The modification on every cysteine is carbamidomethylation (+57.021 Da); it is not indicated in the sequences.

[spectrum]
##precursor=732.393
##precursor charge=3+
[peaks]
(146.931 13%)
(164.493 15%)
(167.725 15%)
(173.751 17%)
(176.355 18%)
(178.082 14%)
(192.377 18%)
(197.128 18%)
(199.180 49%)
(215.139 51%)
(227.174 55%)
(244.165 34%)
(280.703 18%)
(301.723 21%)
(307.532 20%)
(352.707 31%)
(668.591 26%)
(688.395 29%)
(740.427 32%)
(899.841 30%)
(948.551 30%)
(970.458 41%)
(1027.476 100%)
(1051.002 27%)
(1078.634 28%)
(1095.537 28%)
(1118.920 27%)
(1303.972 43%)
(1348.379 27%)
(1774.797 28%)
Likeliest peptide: ILATGANVILTTGGIDDM(ox)YLK
Estimated probability: 60%
Next best: other 40%
Ion assignments:
- y8, 970.46
- y9, 1027.48
- b2, 227.17
- b8, 740.43
- a2, 199.18

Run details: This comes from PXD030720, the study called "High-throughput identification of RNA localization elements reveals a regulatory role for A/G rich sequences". Sample species: Mus musculus. The study identifies RNA sequence elements in mouse 3′ UTRs that direct transcripts to neurites, using a massively parallel reporter assay in neuronal cell lines. Proteins binding the identified localization elements were found by pull-down with desthiobiotinylated RNA probes from lysates of differentiated CAD or N2a cells, followed by LC-MS/MS. Conditions of this sample: material: RNA pull-down eluate from differentiated neuronal cell lysate; extract: desthiobiotinylated RNA affinity purification. Digest: trypsin. Data acquired on Q Exactive HF. Processing: isotope clusters collapsed and converted to charge 1; other peaks left as measured.